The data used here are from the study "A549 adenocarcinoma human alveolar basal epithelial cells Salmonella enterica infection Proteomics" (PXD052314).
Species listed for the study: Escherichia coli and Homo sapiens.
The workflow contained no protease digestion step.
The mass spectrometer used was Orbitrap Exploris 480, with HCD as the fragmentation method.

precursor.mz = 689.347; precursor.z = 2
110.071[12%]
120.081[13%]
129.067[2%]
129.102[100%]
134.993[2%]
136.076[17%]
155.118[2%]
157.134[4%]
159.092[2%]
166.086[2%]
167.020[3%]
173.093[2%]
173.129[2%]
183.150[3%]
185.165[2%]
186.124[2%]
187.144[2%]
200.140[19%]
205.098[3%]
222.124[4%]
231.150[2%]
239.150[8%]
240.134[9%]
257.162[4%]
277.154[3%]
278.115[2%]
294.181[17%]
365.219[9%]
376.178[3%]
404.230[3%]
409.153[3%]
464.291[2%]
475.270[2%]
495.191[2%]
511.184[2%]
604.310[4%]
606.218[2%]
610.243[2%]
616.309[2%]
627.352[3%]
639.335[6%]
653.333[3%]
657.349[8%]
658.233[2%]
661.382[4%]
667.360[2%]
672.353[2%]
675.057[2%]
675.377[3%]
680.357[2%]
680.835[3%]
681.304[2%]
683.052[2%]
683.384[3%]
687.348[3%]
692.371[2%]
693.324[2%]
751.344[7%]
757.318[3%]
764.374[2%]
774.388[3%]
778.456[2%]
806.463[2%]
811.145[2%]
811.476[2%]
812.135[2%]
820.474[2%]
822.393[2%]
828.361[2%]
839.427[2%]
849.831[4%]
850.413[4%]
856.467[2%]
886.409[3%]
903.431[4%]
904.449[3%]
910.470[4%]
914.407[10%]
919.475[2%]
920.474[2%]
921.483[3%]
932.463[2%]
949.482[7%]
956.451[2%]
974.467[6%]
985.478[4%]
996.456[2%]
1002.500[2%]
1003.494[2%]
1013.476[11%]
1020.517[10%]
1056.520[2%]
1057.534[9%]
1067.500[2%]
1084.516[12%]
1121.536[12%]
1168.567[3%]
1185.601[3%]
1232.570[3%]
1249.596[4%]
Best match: KQFAEM(ox)YVAKF
Chance of being right: 99%
PTMs: oxidation on M6; Formula: C65H96N14O17S; Backbone bonds with an ion: 10 of 10; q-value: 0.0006; Protein's organism: Homo sapiens; Neutral mass: 1376.679 Da
Explained peaks:
m/z 136.08: immonium Y
m/z 294.18: y(2)+
m/z 120.08: immonium F
m/z 1084.52: b(9)+
m/z 1121.54: y(9)+
m/z 1013.48: b(8)+
m/z 914.41: b(7)+
m/z 1020.52: b(9)-CH4SO+
m/z 1057.53: y(9)-CH4SO+
m/z 365.22: y(3)+
m/z 240.13: b(2)-NH3+
m/z 239.15: b(2)-H2O+
m/z 657.35: precursor-CH4SO++
m/z 949.48: b(8)-CH4SO+
m/z 751.34: b(6)+
m/z 974.47: y(8)+
m/z 257.16: b(2)+
m/z 910.47: y(8)-CH4SO+
m/z 985.48: a(8)+
m/z 1249.60: y(10)+
m/z 850.41: b(7)-CH4SO+
m/z 903.43: y(7)+
m/z 604.31: b(5)+
m/z 1185.60: y(10)-CH4SO+
m/z 774.39: y(6)+
m/z 886.41: y(7)-NH3+
m/z 680.84: precursor-NH3++
m/z 687.35: b(6)-CH4SO+
m/z 627.35: y(5)+
m/z 277.15: y(2)-NH3+
m/z 376.18: b(6)++
m/z 404.23: b(3)+
m/z 1232.57: y(10)-NH3+
m/z 475.27: b(4)+
m/z 1056.52: a(9)+
m/z 839.43: y(7)-CH4SO+
m/z 956.45: y(8)-H2O+
m/z 464.29: y(4)+
m/z 166.09: y(1)+
m/z 495.19: internal FAEM(ox)
m/z 996.46: b(8)-NH3+
m/z 511.18: internal AEM(ox)Y